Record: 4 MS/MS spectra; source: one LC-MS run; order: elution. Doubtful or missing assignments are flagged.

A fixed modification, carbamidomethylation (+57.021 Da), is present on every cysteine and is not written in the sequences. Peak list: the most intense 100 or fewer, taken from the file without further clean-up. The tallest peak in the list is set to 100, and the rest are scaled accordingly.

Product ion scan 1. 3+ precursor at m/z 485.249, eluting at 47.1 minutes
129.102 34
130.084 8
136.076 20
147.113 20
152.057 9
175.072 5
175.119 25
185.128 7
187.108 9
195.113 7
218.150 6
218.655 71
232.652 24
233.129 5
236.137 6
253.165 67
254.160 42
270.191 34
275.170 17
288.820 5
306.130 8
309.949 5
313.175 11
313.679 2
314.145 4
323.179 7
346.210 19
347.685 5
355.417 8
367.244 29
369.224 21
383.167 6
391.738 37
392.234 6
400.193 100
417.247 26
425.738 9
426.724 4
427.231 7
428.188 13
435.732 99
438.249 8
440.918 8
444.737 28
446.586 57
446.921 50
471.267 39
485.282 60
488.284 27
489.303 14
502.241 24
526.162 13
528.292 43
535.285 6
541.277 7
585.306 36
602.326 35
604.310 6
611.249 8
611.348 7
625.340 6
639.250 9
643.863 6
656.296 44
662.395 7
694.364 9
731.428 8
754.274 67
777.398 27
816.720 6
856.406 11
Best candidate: LRPPPTS(+79.97)PGPQAR
Conf.: very high
Other contenders: nothing close
Peak labels:
- 175.119: y1
- 232.652: b4^2
- 236.137: y4^2
- 253.165: b2-NH3
- 270.191: b2
- 313.175: y6^2
- 313.679: y6^2 iso1
- 347.685: y7-H3PO4^2
- 367.244: b3
- 471.267: y4
- 528.292: y5
- 625.340: y6
- 662.395: b6
- 694.364: y7-H3PO4
- 731.428: b7-H3PO4

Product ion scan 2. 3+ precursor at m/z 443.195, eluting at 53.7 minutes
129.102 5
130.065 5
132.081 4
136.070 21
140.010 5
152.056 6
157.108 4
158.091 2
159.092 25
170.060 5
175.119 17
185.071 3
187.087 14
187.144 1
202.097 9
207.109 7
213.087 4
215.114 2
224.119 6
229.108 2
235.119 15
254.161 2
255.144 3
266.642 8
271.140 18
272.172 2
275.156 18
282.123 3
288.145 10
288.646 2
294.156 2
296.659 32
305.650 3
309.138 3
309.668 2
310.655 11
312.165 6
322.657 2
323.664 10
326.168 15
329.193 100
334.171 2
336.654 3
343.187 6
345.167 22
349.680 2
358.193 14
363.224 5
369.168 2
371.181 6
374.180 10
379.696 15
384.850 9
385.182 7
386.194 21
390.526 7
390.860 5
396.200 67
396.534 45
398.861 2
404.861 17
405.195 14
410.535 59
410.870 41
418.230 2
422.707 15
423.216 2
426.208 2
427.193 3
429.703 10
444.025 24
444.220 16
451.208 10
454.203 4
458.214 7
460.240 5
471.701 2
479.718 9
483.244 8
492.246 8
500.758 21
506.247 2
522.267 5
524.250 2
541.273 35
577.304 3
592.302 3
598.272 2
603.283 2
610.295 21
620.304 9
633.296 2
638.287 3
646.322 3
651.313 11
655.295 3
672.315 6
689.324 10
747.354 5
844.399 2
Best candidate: unassigned

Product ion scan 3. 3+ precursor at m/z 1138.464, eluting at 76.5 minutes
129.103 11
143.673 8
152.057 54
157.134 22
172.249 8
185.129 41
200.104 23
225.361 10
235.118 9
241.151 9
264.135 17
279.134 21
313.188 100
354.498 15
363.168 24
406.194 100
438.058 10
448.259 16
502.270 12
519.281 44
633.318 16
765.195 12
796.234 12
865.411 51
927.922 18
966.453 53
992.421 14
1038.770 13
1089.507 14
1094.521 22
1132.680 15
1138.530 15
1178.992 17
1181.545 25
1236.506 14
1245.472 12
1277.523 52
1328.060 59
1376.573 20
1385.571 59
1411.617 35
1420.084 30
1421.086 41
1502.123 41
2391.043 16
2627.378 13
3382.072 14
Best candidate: LAQYADVT(+79.97)DEEDEADEKDDSGATTMNIGSDK
Conf.: high
Other contenders: LAQY(+79.97)ADVTDEEDEADEKDDSGATTMNIGSDK, very low
Peak labels for the first candidate:
- 129.103: y1-H2O
- 157.134: a2
- 185.129: b2
- 200.104: int AQ
- 313.188: b3
- 363.168: int AQY
- 406.194: y4
- 519.281: y5
- 633.318: y6
- 865.411: y8
- 927.922: y18^2
- 966.453: y9
- 992.421: y19^2
- 1094.521: y11
- 1178.992: y22^2
- 1181.545: y12
- 1236.506: y23^2
- 1411.617: y14
- 1502.123: y28-H3PO4^2

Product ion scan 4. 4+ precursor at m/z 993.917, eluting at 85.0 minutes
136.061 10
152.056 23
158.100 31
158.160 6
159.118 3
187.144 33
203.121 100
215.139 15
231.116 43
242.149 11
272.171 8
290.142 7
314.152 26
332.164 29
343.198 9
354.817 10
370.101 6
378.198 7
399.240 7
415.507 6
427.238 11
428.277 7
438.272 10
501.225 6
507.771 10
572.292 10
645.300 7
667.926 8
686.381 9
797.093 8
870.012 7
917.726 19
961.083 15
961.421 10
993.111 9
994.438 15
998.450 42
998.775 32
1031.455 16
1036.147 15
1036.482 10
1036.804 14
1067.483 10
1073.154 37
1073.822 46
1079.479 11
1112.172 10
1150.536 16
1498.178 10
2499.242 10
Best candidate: MVTLQLLNQQEQEKEES(+79.97)S(+79.97)S(+79.97)EEEEEKAEERPR
Conf.: low
Other contenders: nothing close
Peak labels:
- 203.121: a2
- 231.116: b2
- 272.171: y2
- 314.152: b3-H2O
- 332.164: b3
- 343.198: int TLQ
- 427.238: b4-H2O
- 428.277: y3
- 507.771: y8^2
- 572.292: y9^2
- 686.381: b6

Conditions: Species of origin: Homo sapiens. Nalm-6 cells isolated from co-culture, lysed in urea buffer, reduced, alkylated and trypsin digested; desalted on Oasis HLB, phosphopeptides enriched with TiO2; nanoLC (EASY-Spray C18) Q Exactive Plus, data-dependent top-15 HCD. The sample: strain: Nalm-6; material: leukaemia cells isolated from co-culture; health: acute lymphoblastic leukaemia; medium: RPMI 1640 with 10% FBS; extract: phosphopeptides (TiO2 enrichment). Proteins were cut into peptides with trypsin.